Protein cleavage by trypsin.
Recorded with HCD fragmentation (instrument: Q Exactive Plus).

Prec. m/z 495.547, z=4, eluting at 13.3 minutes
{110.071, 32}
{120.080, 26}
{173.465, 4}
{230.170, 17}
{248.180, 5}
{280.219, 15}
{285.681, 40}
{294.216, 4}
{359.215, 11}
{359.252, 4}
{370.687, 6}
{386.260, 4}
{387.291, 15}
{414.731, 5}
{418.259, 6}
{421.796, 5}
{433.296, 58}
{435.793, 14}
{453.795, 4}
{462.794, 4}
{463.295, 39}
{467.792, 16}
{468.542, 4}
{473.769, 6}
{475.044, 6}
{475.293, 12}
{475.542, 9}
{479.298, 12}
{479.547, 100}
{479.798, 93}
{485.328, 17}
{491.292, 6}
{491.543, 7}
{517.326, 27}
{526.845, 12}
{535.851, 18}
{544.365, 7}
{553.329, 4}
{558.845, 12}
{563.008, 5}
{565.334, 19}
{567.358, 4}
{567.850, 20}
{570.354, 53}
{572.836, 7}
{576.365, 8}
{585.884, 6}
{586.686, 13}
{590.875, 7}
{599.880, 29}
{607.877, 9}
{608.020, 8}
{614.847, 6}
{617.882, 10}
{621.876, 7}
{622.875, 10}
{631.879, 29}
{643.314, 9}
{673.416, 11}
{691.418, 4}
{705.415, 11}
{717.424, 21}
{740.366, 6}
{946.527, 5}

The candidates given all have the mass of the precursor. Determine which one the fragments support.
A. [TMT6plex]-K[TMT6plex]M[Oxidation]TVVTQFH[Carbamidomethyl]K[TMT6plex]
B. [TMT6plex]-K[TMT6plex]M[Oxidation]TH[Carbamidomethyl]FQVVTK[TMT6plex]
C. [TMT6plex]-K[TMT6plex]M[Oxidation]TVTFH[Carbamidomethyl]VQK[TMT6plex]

Answer A: [TMT6plex]-K[TMT6plex]M[Oxidation]TVVTQFH[Carbamidomethyl]K[TMT6plex]. How many b and y ions match? 14 for A, 3 for B and 4 for C.

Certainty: 90%
Identified fragments: 110.071 is imm H; 120.080 is imm F; 230.170 is whole tag; 285.681 is y2++; 294.216 is b1++; 359.215 is y3++; 359.252 is y1-NH3; 414.731 is y4-NH3++; 418.259 is b3++; 467.792 is b4++; 473.769 is y5++; 479.547 is p-CH4SO++++; 479.798 is p-CH4SO++++ isotope; 491.292 is p-NH3++++; 491.543 is p-NH3++++ isotope; 517.326 is b5++; 553.329 is y2-NH3; 558.845 is b6-H2O++; 567.850 is b6++; 570.354 is y2; 572.836 is y7++; 614.847 is y8-NH3++; 622.875 is b7-H2O++; 631.879 is b7++; 705.415 is b8++; 717.424 is y3; 946.527 is y5